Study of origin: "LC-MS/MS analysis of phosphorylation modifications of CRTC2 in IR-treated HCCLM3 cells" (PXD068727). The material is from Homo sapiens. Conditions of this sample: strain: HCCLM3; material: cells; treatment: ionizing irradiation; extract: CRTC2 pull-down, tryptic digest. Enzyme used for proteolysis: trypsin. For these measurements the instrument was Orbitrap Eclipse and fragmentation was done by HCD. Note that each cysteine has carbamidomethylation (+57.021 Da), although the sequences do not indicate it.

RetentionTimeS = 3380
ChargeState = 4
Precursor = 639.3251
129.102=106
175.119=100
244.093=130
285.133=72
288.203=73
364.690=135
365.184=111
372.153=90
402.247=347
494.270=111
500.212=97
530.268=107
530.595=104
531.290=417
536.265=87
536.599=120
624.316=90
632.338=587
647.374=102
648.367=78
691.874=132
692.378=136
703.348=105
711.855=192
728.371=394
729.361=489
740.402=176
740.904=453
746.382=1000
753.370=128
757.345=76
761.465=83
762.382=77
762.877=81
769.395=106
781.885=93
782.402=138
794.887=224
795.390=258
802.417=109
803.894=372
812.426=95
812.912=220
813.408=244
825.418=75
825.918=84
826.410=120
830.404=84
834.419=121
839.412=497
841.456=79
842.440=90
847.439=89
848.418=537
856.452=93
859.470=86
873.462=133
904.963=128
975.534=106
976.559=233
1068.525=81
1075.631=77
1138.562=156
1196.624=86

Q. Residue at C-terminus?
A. Arginine, i.e. R.

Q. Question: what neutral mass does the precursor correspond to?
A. 2553.271 Da [(m/z − 1.00728) × 4].

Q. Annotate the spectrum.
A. 175.119 is y1; 244.093 is b2; 288.203 is y2; 364.690 is y6-H2O^2; 365.184 is y6-NH3^2; 372.153 is b3; 402.247 is y3; 500.212 is b4; 531.290 is y4; 632.338 is y5; 703.348 is b11-NH3^2; 711.855 is b11^2; 729.361 is y6-NH3; 746.382 is y6; 753.370 is b12-H2O^2; 762.382 is b12^2; 762.877 is b12^2 13C; 803.894 is b13-H2O^2; 839.412 is b14-H2O^2; 841.456 is y7-H2O; 842.440 is y7-NH3; 848.418 is b14^2; 859.470 is y7; 904.963 is b15^2; 1068.525 is b18-NH3^2; 1138.562 is b9

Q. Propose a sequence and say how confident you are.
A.
1. DQQQKPLYHHFTTAINTENIR - firm

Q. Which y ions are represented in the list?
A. y1, y2, y3, y4, y5, y6 and y7.

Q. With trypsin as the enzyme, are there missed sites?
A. Missed sites: 0.

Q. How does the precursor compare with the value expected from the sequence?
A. The calculated m/z equals 639.3254; accordingly, the error equals -0.4 ppm.